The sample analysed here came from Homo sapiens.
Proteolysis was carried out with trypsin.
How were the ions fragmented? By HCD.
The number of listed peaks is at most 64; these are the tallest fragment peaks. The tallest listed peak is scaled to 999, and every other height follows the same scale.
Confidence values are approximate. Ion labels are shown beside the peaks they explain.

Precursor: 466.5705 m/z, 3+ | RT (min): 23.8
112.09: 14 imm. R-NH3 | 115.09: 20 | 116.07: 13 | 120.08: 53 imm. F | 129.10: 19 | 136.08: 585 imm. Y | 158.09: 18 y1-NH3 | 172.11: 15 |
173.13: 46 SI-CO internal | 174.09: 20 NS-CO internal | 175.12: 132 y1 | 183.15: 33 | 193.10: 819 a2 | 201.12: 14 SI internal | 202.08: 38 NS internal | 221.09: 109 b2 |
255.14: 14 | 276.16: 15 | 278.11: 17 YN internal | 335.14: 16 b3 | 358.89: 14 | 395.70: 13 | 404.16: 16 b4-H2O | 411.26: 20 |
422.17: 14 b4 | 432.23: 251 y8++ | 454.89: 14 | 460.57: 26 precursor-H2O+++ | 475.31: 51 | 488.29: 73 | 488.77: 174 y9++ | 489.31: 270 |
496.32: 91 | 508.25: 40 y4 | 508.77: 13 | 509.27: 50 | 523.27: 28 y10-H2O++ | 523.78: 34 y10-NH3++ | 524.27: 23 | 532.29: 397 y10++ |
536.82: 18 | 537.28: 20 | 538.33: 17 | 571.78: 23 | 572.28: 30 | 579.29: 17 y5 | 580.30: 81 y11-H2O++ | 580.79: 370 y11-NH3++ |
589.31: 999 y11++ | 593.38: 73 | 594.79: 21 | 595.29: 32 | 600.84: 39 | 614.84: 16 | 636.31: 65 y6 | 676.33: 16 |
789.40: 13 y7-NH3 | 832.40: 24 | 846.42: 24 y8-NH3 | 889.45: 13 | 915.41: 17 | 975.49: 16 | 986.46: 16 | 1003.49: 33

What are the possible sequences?
1. GYNSIGR(+14.02)GAGFER, secure, 99%

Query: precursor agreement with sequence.
We calculate m/z 466.5689, so the error is +3.5 ppm.